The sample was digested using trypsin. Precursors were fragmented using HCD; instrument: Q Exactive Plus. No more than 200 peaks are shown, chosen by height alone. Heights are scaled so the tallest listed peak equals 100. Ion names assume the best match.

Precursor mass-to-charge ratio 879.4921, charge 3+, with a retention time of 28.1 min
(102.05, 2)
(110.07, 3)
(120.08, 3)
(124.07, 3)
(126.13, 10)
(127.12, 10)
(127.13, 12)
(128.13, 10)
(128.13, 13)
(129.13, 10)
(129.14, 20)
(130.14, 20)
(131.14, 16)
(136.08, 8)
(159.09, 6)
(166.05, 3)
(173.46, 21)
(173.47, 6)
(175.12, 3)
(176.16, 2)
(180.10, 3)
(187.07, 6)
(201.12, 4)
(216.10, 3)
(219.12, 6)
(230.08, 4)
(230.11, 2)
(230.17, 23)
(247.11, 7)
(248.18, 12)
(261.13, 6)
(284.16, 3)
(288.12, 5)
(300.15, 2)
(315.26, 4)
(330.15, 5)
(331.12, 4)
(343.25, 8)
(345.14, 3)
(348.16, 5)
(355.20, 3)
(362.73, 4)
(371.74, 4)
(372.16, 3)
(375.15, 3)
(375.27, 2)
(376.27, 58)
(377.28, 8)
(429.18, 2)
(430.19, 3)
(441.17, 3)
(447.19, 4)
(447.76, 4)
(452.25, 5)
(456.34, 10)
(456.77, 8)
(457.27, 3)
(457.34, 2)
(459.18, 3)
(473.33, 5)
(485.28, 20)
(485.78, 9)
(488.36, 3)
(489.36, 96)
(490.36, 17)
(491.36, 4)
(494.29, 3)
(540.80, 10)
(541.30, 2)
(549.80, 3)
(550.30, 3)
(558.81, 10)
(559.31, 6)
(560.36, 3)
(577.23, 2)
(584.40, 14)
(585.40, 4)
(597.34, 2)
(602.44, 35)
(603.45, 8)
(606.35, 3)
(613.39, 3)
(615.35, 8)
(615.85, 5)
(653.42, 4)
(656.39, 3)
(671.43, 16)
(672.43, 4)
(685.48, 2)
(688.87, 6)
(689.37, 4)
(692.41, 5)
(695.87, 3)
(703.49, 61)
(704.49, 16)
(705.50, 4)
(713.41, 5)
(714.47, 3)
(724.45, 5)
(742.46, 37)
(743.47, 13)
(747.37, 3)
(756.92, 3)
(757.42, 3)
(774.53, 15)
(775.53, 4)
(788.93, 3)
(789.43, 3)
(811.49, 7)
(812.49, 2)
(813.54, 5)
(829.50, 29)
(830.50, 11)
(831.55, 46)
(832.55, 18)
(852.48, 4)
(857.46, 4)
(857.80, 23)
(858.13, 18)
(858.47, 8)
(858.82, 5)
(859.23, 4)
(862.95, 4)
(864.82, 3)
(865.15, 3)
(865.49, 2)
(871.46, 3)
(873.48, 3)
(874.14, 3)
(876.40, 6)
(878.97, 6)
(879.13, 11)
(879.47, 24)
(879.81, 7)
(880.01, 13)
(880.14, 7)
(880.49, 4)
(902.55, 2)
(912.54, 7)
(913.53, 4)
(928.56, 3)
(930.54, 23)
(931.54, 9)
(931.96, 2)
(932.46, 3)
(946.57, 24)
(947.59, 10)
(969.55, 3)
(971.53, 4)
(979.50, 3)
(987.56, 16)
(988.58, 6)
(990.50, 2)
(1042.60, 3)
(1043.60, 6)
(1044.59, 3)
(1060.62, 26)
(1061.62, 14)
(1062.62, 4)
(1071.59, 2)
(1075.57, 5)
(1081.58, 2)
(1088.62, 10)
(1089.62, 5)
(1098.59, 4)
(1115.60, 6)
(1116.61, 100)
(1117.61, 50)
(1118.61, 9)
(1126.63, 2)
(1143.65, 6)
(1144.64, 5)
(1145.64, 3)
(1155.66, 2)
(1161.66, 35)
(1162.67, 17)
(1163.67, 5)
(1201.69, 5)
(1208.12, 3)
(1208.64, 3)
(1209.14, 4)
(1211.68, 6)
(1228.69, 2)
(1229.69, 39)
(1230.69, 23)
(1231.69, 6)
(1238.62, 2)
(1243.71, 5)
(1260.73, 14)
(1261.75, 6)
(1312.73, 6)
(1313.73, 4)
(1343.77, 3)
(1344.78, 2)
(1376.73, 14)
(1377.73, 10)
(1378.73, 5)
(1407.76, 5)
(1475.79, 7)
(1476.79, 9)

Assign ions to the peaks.
376.27 (y1 +K[TMT6plex]) | 489.36 (y2 +L) | 602.44 (y3 +I) | 703.49 (y4 +T) | 774.53 (y5 +A) | 831.55 (y6 +G) | 946.57 (y7 +D) | 1060.62 (y8 +N) | 1161.66 (y9 +T) | 1260.73 (y10 +V) | 1407.76 (y11 +M[Oxidation]) | 343.25 (b1 +[TMT6plex]-I) | 456.34 (b2 +L) | 584.40 (b3 +Q) | 671.43 (b4 +S) | 742.46 (b5 +A) | 829.50 (b6 +S) | 930.54 (b7 +T) | 987.56 (b8 +G) | 1116.61 (b9 +E) | 1229.69 (b10 +I) | 1376.73 (b11 +M[Oxidation]) | 1475.79 (b12 +V) | 685.48 (y4-H2O) | 813.54 (y6-H2O) | 928.56 (y7-H2O) | 1042.60 (y8-H2O) | 1043.60 (y8-NH3) | 1143.65 (y9-H2O) | 1144.64 (y9-NH3) | 1243.71 (y10-NH3) | 1343.77 (y11-CH4SO) | 695.87 (y11-NH3²⁺) | 653.42 (b4-H2O) | 724.45 (b5-H2O) | 811.49 (b6-H2O) | 912.54 (b7-H2O) | 969.55 (b8-H2O) | 1098.59 (b9-H2O) | 1211.68 (b10-H2O) | 1312.73 (b11-CH4SO) | 315.26 (a1) | 714.47 (a5) | 902.55 (a7) | 1088.62 (a9) | 1201.69 (a10) | 187.07 (internal GE) | 201.12 (internal VT) | 216.10 (internal QS) | 219.12 (internal M[Oxidation]V-CO) | 230.08 (internal ND) | 230.11 (internal GAT) | 247.11 (internal M[Oxidation]V) | 261.13 (internal IM[Oxidation]) | 288.12 (internal TGE) | 300.15 (internal GEI) | 330.15 (internal M[Oxidation]VT-H2O) | 331.12 (internal TND) | 345.14 (internal DGAT) | 348.16 (internal M[Oxidation]VT) | 375.15 (internal STGE) | 430.19 (internal VTND) | 447.19 (internal GEIM[Oxidation]) | 102.05 (Imm-E) | 230.17 (tag ion) | 126.13 (reporter) | 127.12 (reporter) | 127.13 (reporter) | 128.13 (reporter) | 128.13 (reporter) | 129.13 (reporter) | 129.14 (reporter) | 130.14 (reporter) | 131.14 (reporter) | 377.28 (y1+i) | 457.34 (b2+i) | 490.36 (y2+i) | 491.36 (y2+2i) | 585.40 (b3+i) | 603.45 (y3+i) | 672.43 (b4+i) | 704.49 (y4+i) | 705.50 (y4+2i) | 743.47 (b5+i) | 775.53 (y5+i) | 812.49 (b6-H2O+i) | 830.50 (b6+i) | 832.55 (y6+i) | 913.53 (b7-H2O+i) | 931.54 (b7+i) | 947.59 (y7+i) | 988.58 (b8+i) | 1044.59 (y8-NH3+i) | 1061.62 (y8+i) | 1062.62 (y8+2i) | 1089.62 (a9+i) | 1117.61 (b9+i) | 1118.61 (b9+2i) | 1145.64 (y9-NH3+i) | 1162.67 (y9+i) | 1163.67 (y9+2i) | 1230.69 (b10+i) | 1231.69 (b10+2i) | 1313.73 (b11-CH4SO+i) | 1344.78 (y11-CH4SO+i) | 1377.73 (b11+i) | 1378.73 (b11+2i) | 1476.79 (b12+i)

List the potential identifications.
[TMT6plex]-ILQSASTGEIM[Oxidation]VTNDGATILK[TMT6plex]
Est. probability: 99%

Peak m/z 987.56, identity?
m/z 987.56: b8, the first 8 residues (ILQSASTG), charge 1+.

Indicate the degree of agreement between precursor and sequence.
The mass error is +1.4 ppm, as the calculated m/z is 879.4909.

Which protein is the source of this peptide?
T-complex protein 1 subunit beta (CTHT_0000220, G0RXS5, Chaetomium thermophilum), residues 49 to 69.